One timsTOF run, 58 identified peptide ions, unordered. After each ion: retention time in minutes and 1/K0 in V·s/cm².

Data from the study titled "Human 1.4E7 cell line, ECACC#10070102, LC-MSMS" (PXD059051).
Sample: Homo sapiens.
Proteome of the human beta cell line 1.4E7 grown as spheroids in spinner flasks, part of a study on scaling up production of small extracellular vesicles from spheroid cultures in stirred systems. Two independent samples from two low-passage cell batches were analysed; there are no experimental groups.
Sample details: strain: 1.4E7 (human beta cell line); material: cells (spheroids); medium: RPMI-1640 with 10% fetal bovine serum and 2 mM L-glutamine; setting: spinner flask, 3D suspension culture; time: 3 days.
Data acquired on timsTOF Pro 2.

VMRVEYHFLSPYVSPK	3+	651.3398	30.2	0.923
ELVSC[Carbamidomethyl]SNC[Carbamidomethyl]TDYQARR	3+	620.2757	11.5	0.838
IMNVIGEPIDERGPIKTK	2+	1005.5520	24.5	1.159
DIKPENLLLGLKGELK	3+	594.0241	38.1	0.880
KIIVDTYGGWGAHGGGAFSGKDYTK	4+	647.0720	23.9	0.940
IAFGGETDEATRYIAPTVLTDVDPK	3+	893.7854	36.2	1.133
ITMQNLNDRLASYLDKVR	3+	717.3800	36.0	0.935
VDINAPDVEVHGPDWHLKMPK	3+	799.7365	30.4	0.992
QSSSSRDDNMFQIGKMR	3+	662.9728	20.5	0.904
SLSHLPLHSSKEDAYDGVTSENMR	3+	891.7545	18.5	1.007
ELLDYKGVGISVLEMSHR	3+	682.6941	35.7	0.963
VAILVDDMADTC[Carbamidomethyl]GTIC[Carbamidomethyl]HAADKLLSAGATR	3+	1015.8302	40.2	1.187
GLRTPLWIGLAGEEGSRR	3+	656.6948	32.2	0.946
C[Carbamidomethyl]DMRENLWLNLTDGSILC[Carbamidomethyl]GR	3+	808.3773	41.8	0.925
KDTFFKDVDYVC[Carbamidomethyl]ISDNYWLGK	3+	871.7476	36.8	0.961
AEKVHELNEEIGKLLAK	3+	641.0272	29.7	0.890
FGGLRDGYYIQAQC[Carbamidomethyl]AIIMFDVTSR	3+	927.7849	42.0	1.009
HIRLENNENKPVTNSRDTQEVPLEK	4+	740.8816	12.5	0.971
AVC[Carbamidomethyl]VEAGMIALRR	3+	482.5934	27.4	0.796
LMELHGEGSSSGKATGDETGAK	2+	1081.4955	9.8	1.172
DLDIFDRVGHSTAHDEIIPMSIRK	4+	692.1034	33.1	0.919
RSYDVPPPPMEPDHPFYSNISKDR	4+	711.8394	24.9	0.973
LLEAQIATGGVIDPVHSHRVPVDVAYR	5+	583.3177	30.8	0.899
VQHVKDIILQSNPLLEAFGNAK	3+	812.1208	38.4	0.965
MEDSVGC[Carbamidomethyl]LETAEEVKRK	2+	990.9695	17.2	1.135
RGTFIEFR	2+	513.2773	21.5	0.855
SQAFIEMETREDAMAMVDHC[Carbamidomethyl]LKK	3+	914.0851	33.2	1.097
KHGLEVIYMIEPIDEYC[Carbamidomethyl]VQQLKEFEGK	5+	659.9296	39.4	0.895
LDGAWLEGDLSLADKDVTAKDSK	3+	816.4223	34.3	1.049
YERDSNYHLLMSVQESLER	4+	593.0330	33.3	0.859
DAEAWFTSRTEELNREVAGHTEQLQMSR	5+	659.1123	34.6	0.875
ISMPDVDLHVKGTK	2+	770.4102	23.9	1.043
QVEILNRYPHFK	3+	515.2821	22.6	0.776
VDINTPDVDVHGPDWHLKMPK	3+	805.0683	30.2	0.957
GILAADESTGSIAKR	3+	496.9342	16.4	0.799
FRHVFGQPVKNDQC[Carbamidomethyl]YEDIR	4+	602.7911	17.1	0.900
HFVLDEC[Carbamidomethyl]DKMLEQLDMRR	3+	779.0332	32.5	0.991
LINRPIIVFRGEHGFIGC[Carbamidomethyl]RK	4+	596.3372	24.7	0.882
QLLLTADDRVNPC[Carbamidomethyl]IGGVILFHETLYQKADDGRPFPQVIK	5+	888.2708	39.3	1.075
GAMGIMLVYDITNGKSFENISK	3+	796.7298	42.1	1.017
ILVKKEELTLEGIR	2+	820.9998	24.7	1.090
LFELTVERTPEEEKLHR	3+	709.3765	23.7	0.946
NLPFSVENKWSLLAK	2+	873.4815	36.3	1.160
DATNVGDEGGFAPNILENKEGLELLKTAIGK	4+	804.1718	42.0	1.024
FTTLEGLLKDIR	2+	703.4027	39.9	1.025
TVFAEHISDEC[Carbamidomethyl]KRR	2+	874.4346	11.0	1.093
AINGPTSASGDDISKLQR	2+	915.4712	17.2	1.130
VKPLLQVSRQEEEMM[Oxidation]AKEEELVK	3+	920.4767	29.2	1.108
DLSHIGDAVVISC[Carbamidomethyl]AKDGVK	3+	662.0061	28.4	0.964
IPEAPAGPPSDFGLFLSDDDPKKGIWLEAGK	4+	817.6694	40.2	1.028
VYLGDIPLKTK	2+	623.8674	26.6	0.950
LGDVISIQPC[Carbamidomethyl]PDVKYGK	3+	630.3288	27.7	0.864
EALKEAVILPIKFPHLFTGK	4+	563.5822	37.7	0.836
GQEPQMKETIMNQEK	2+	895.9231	14.5	1.060
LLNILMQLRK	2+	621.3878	35.6	0.951
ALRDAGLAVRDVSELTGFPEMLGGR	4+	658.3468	39.6	0.932
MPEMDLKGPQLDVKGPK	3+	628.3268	25.3	0.867
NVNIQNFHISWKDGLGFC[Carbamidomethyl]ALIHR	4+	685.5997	38.6	0.867